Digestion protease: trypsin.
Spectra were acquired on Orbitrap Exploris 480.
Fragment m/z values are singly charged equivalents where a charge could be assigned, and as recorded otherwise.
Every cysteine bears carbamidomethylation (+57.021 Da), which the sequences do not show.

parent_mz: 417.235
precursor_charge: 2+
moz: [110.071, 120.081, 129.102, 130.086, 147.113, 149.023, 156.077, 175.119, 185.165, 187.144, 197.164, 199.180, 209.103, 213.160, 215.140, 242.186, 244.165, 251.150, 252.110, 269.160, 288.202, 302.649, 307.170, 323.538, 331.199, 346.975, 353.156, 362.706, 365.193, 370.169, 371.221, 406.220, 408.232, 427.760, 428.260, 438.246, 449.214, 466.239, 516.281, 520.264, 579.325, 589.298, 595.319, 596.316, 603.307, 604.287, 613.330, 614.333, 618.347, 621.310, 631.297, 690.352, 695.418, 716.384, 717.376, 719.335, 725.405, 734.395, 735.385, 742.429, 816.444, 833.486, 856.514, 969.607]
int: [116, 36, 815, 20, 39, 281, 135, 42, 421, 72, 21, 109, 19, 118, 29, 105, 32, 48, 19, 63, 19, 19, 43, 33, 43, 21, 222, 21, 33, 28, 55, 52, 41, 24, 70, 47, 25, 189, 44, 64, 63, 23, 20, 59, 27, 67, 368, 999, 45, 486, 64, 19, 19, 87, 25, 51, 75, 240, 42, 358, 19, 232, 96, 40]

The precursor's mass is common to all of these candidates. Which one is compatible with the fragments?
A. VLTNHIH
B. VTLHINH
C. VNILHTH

VLTNHIH, labeled A.

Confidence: near certain, 99%
Peak annotations:
110.071  imm(H)
156.077  y1
185.165  a2
213.160  b2
251.150  y2-H2O
269.160  y2
302.649  y5-NH3++
353.156  internal TNH
365.193  internal NHI
406.220  y3
408.232  precursor-H2O++
466.239  internal LTNH
520.264  y4
604.287  y5-NH3
621.310  y5
716.384  y6-H2O
734.395  y6